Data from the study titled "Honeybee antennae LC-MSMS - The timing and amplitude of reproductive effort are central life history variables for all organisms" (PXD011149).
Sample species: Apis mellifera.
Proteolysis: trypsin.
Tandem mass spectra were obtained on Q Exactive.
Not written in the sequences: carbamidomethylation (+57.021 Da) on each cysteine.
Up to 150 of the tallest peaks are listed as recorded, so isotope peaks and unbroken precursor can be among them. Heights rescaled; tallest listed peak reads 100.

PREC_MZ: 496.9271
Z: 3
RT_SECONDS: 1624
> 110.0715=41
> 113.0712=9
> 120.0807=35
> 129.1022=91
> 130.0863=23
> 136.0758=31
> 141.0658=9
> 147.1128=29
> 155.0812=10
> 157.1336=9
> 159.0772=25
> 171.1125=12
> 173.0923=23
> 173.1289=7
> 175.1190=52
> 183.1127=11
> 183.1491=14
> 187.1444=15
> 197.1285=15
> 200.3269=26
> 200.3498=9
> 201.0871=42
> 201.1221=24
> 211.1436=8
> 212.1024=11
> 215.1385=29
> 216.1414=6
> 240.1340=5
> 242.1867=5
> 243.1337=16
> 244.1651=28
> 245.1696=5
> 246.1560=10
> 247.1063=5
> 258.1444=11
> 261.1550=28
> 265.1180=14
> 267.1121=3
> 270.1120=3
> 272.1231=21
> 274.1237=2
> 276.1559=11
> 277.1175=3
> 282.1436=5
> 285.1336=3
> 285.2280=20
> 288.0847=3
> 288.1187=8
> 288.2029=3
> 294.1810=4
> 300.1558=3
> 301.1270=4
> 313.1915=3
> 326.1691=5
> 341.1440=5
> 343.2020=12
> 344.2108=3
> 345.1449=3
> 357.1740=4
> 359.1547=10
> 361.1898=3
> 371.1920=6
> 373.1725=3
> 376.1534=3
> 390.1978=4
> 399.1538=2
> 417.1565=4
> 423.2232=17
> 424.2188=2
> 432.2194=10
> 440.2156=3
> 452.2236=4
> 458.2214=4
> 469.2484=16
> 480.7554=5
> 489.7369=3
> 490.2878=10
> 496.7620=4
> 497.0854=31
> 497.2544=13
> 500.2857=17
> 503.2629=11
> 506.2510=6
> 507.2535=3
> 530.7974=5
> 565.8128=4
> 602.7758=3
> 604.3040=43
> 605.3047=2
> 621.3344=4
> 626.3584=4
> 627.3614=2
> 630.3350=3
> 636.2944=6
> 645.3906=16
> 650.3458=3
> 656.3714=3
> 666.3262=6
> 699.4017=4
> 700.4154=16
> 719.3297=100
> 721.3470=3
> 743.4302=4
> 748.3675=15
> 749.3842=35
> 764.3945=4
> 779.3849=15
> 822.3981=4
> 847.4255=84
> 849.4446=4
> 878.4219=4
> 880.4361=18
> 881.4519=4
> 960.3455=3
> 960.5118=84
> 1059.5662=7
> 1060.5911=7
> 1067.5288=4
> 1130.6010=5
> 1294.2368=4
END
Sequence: ASAEAVLKDTAQER
How sure: confident
Chemical formula: C61H105N19O24; Calculated mass: 1487.7580 Da; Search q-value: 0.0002; Protein: Apolipophorins (LOC408961, A0A7M7SQ18); Protein positions: 1049-1062; Organism: Apis mellifera; Precursor neutral mass: 1487.759 Da; Stretches of unproven order: A1-S2, Q12-E13
Annotation:
719.3297	y6+
847.4255	y7+
960.5118	y8+
175.1190	y1+
604.3040	y5+
159.0772	b2+
272.1231	internal-AEA
212.1024	b3-H2O+
503.2629	y4+
432.2194	y3+
359.1547	b4+
141.0658	b2-H2O+
288.1187	internal-SAE
1059.5662	y9+
371.1920	internal-AEAV
1130.6010	y10+
480.7554	y8++
341.1440	b4-H2O+
282.1436	internal-EAV-H2O
621.3344	y11-H2O++
565.8128	y10++
630.3350	y11++
300.1558	internal-EAV
424.2188	y7++
605.3047	y5+ M+1